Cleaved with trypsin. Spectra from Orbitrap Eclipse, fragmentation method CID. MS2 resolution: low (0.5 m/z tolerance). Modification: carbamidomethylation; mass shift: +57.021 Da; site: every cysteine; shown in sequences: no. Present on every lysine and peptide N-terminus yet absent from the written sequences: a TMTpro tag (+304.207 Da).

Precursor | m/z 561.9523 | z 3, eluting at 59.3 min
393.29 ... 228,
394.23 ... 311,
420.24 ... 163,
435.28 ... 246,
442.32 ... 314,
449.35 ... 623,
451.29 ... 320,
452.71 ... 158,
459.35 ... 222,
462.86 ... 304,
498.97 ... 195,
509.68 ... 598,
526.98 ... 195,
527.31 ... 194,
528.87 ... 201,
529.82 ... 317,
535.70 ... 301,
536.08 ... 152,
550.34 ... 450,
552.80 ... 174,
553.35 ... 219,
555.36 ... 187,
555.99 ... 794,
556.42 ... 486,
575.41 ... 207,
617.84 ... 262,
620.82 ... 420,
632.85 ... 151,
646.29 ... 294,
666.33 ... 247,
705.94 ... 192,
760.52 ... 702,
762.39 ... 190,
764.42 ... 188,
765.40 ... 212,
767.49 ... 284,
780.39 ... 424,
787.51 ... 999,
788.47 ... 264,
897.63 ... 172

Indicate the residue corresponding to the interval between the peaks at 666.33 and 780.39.
The distance between the peaks is 114.06, which fits the residue mass of asparagine (N), 114.04.

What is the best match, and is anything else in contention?
DFISHNSADFAR
Probability: 0.99

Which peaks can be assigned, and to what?
393.29 → y3 +FAR
666.33 → y6 +SAD
780.39 → y7 +N
459.35 → y8++ +H
632.85 → y11++ +FIS
420.24 → b1 +D
767.49 → b4 +FIS
452.71 → b5++ +H
509.68 → b6++ +N
553.35 → b7++ +S
646.29 → b9++ +AD
555.99 → p-H2O+++